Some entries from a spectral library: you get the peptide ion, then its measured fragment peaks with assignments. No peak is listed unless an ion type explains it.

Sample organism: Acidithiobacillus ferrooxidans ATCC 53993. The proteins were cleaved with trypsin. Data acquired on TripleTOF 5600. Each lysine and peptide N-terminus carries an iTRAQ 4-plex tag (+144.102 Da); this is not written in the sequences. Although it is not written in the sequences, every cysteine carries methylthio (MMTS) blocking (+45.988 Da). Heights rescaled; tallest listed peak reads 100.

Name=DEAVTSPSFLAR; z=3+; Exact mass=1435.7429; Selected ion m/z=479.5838
mass | rel. int. | Annotation
:--- | :--- | :---
460.216 | 100 | b(3)
593.335 | 54 | y(5)
389.179 | 50 | b(2)
260.137 | 32 | b(1)
559.277 | 26 | b(4)
506.305 | 20 | y(4)
361.186 | 17 | a(2)
432.220 | 16 | a(3)
175.119 | 11 | y(1)
359.239 | 10 | y(3)
531.287 | 10 | a(4)
777.420 | 9 | y(7)
120.081 | 8 | F immonium
314.151 | 8 | int. PSF-18
235.109 | 8 | int. SF
229.130 | 7 | y(2)-17
332.161 | 7 | int. PSF
207.114 | 7 | int. SF-28
342.215 | 6 | y(3)-17
157.098 | 6 | int. SP-28
246.157 | 5 | y(2)
185.092 | 5 | int. SP
348.194 | 5 | int. SFL
673.369 | 5 | y(6)-17
660.335 | 4 | b(5)
672.378 | 4 | y(6)-18
878.475 | 4 | y(8)
158.095 | 4 | y(1)-17
690.391 | 4 | y(6)
489.282 | 4 | y(9)^2+
167.082 | 3 | int. SP-18
576.322 | 3 | y(5)-17
729.359 | 3 | b(6)-18
442.209 | 3 | b(3)-18
759.418 | 2 | y(7)-18
145.110 | 2 | intact tag
575.326 | 2 | y(5)-18
516.285 | 2 | y(10)-17^2+
401.205 | 2 | int. EAVT
642.321 | 2 | b(5)-18
541.276 | 2 | b(4)-18
$$$$
Probability correct: 0.99

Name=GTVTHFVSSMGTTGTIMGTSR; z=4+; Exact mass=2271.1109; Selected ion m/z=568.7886
mass | rel. int. | Annotation
:--- | :--- | :---
551.260 | 100 | y(5)
402.249 | 84 | b(3)
485.283 | 71 | b(4)-18
110.073 | 51 | H immonium
787.427 | 50 | b(6)
640.352 | 44 | b(5)
503.293 | 37 | b(4)
175.120 | 29 | y(1)
385.204 | 28 | b(6)-18^2+
886.494 | 27 | b(7)
120.081 | 25 | F immonium
664.341 | 22 | y(6)
1024.528 | 20 | y(10)
487.271 | 18 | b(8)^2+
324.168 | 18 | y(6)-17^2+
$$$$
Probability correct: 0.99

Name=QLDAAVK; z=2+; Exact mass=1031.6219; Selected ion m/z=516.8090
mass | rel. int. | Annotation
:--- | :--- | :---
291.215 | 100 | y(1)
532.356 | 95 | y(4)
760.469 | 66 | y(6)
647.388 | 48 | y(5)
145.109 | 34 | intact tag
390.284 | 30 | y(2)
461.315 | 30 | y(3)
501.271 | 27 | b(3)
572.320 | 27 | b(4)
484.252 | 18 | b(3)-17
245.173 | 15 | a(1)
$$$$
Probability correct: 0.99

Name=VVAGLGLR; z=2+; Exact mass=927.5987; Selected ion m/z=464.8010
mass | rel. int. | Annotation
:--- | :--- | :---
685.431 | 100 | y(7)
586.361 | 53 | y(6)
928.598 | 51 | prec
145.111 | 32 | intact tag
244.179 | 22 | b(1)
471.305 | 21 | b(4)
515.329 | 20 | y(5)
216.184 | 18 | a(1)
328.197 | 17 | y(3)-17
175.117 | 17 | y(1)
228.134 | 16 | int. VAG
641.416 | 13 | b(6)
414.286 | 11 | b(3)
343.245 | 11 | b(2)
271.175 | 11 | y(2)-17
299.171 | 10 | int. AGLG
158.092 | 9 | y(1)-17
498.304 | 9 | y(5)-17
441.278 | 8 | y(4)-17
345.223 | 6 | y(3)
584.387 | 6 | b(5)
569.343 | 6 | y(6)-17
458.304 | 5 | y(4)
341.220 | 4 | int. VAGL
556.394 | 3 | a(5)
315.250 | 3 | a(2)
285.170 | 3 | y(6)-17^2+
242.148 | 3 | int. AGL
386.291 | 3 | a(3)
288.202 | 2 | y(2)
668.401 | 2 | y(7)-17
$$$$
Probability correct: 0.99

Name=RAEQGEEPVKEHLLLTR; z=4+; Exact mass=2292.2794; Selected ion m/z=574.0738
mass | rel. int. | Annotation
:--- | :--- | :---
501.286 | 100 | b(3)
502.328 | 30 | y(4)
815.413 | 29 | b(6)
484.268 | 27 | b(3)-17
110.071 | 26 | H immonium
752.478 | 24 | y(6)
598.333 | 23 | y(14)^3+
372.239 | 23 | b(2)
615.418 | 21 | y(5)
355.215 | 18 | b(2)-17
175.121 | 18 | y(1)
389.246 | 18 | y(3)
658.365 | 17 | a(5)
1349.836 | 17 | y(10)
473.287 | 17 | a(3)
1460.854 | 16 | y(11)-18
686.361 | 16 | b(5)
944.461 | 16 | b(7)
881.510 | 15 | y(7)
629.340 | 14 | b(4)
$$$$
Probability correct: 0.99